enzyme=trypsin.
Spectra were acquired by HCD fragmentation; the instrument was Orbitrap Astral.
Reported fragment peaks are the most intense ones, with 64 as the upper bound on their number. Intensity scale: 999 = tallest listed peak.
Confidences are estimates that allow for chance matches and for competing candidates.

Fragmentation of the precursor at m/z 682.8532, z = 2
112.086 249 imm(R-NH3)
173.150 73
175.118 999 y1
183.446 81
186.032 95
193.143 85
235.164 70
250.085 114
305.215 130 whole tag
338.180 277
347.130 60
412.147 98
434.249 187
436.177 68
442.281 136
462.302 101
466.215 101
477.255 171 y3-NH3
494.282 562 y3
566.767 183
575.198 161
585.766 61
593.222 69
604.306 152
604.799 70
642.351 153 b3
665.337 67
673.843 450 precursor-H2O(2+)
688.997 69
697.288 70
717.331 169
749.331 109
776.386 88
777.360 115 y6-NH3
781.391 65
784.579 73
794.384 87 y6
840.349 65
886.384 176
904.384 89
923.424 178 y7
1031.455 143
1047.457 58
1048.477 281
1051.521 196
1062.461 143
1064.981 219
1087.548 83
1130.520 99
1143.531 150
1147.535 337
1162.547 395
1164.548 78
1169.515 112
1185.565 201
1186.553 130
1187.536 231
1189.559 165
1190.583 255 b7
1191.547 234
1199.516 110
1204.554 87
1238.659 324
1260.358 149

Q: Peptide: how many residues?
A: It has 8 residues.

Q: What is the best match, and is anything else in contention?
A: [+304.2071]-HEANDYRR, probability 0.99

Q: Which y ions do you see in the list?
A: y1, y3, y6 and y7.